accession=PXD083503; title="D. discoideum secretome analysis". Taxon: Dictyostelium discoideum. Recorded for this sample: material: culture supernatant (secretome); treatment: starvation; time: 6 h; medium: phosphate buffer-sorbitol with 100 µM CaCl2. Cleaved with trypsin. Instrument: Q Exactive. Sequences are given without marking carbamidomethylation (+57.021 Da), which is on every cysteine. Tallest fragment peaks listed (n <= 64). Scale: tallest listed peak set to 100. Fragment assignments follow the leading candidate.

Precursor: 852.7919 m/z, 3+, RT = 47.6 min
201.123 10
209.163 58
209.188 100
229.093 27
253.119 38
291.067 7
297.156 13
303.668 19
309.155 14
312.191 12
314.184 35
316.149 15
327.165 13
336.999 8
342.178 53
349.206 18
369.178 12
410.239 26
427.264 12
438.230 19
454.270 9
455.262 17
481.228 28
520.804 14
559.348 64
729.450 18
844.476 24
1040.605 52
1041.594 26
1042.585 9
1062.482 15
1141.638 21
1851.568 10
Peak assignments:
349.206,y3 +TTK
559.348,y5 +PI
729.450,y7 +GI
844.476,y8 +D
1040.605,y10 +PV
520.804,y10^2+
1141.638,y11 +T
229.093,b3 +GGN
342.178,b4 +I
455.262,b5 +I
438.230,b5-NH3
314.184,a4
427.264,a5
309.155,int. PTQ-H2O
312.191,int. IPT
327.165,int. PTQ
369.178,int. PVDG
Proposed peptides:
1) GGNIIPTQPTSSYVTPVDGIPITTK (prob. 90%)
Modified residues: none
Monoisotopic mass: 2555.3483 Da
Mass error: +2.2 ppm
Source protein: Maltase (gaa, Q55D50)
Residues: 717-741
Protein's organism: Dictyostelium discoideum
Order not shown by the fragments: G1-N3, P6-V14, P16-V17, G19-I20, P21-I22, T23-K25